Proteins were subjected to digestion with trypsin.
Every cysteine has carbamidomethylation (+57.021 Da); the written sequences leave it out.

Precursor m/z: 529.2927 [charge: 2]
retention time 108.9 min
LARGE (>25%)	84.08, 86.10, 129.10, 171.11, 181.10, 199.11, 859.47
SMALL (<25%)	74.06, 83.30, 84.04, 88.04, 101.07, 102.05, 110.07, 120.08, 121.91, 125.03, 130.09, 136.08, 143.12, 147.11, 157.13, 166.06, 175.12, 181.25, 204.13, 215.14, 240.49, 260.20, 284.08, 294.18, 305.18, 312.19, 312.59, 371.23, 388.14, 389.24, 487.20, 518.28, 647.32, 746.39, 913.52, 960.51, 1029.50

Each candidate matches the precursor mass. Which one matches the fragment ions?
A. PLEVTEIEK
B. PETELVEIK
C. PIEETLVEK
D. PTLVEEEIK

D fits best.

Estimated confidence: 99%
Labelled peaks: 74.06 = immonium T, 84.04 = immonium E-H2O, 84.08 = immonium K-NH3, 86.10 = immonium L/I, 102.05 = immonium E, 129.10 = y1-H2O, 130.09 = y1-NH3, 147.11 = y1, 171.11 = a2, 181.10 = b2-H2O, 199.11 = b2, 215.14 = int TL, 260.20 = y2, 294.18 = b3-H2O, 312.19 = b3, 371.23 = y3-H2O, 388.14 = int EEE, 389.24 = y3, 487.20 = int VEEE, 518.28 = y4, 647.32 = y5, 746.39 = y6, 859.47 = y7, 960.51 = y8